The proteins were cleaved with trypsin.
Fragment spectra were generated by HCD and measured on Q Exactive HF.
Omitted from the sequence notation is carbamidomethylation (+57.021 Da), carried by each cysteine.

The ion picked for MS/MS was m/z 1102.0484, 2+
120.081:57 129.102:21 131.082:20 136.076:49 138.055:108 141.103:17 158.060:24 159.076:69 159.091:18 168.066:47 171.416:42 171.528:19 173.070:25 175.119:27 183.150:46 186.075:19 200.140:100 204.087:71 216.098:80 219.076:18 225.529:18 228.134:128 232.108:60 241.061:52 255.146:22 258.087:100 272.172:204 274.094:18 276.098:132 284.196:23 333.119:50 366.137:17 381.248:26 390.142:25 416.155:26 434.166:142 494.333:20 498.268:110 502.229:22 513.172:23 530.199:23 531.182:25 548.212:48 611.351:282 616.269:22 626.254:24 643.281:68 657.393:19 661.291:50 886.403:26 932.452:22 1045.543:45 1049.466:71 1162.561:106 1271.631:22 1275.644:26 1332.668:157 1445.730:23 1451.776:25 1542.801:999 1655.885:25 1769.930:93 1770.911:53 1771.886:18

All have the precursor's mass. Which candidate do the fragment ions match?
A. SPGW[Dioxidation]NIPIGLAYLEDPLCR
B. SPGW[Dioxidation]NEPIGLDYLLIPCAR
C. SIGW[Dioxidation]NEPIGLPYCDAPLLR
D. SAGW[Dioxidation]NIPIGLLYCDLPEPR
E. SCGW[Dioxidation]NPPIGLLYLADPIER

D, which is SAGW[Dioxidation]NIPIGLLYCDLPEPR. Looking at matched b and y ions, we get 1 for A, 1 for B, 1 for C, 18 for D and 1 for E.

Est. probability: 90%
Annotation: 131.082: a2, 136.076: imm Y, 159.076: b2, 159.091: imm W, 175.119: y1, 200.140: internal-NI-28, 216.098: b3, 228.134: internal-NI, 255.146: y2-17, 272.172: y2, 276.098: internal-GW[Dioxidation], 284.196: internal-IGL, 333.119: internal-W[Dioxidation]N, 381.248: internal-IPIG, 390.142: internal-GW[Dioxidation]N, 416.155: b4-18, 434.166: b4, 494.333: internal-PIGLL, 498.268: y4, 530.199: b5-18, 531.182: b5-17, 548.212: b5, 611.351: y5, 643.281: b6-18, 657.393: internal-PIGLLY, 661.291: b6, 886.403: y7, 1049.466: y8, 1162.561: y9, 1275.644: y10, 1332.668: y11, 1445.730: y12, 1542.801: y13, 1655.885: y14, 1769.930: y15